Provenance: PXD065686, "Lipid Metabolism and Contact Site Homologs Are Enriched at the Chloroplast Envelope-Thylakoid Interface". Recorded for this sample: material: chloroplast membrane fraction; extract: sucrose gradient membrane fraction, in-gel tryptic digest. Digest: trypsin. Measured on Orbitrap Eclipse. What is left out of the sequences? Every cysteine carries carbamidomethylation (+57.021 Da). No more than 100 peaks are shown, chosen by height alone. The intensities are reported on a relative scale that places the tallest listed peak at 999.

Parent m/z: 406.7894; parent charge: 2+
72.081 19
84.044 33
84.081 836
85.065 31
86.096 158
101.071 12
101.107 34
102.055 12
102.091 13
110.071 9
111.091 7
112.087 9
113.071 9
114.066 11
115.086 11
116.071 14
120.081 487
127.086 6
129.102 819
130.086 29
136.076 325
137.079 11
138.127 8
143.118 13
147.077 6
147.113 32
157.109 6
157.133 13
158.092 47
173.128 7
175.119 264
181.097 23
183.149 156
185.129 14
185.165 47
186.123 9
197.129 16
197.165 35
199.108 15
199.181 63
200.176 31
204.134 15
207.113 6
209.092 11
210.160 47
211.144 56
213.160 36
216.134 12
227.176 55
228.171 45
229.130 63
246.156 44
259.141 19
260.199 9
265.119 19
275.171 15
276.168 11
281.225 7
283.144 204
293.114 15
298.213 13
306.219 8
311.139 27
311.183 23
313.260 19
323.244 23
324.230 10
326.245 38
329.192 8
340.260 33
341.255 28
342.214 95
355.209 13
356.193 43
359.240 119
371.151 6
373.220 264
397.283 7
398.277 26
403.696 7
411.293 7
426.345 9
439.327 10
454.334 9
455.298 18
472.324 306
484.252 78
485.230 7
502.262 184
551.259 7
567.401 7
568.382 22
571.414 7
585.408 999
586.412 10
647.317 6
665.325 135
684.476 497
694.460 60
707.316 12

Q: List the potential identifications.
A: KVIILAR, 0.99

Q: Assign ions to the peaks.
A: 72.08 = imm. V; 84.08 = imm. K-NH3; 86.10 = imm. L/I; 101.11 = a1; 112.09 = imm. R-NH3; 157.11 = y1-H2O; 157.13 = int(LA-CO); 158.09 = y1-NH3; 175.12 = y1; 185.13 = int(LA); 185.17 = int(VI-CO); 199.18 = int(II-CO); 200.18 = a2; 210.16 = b2-H2O; 211.14 = b2-NH3; 213.16 = int(VI); 227.18 = int(II); 228.17 = b2; 229.13 = y2-NH3; 246.16 = y2; 298.21 = int(ILA); 313.26 = a3; 323.24 = b3-H2O; 324.23 = b3-NH3; 326.25 = int(VII); 340.26 = int(IIL); 341.26 = b3; 342.21 = y3-NH3; 359.24 = y3; 398.28 = precursor-NH3^2; 439.33 = int(VIIL); 455.30 = y4-NH3; 472.32 = y4; 568.38 = y5-NH3; 585.41 = y5; 586.41 = y5 iso1; 684.48 = y6

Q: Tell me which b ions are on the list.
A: b2 and b3.

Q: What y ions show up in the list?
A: y1, y2, y3, y4, y5 and y6.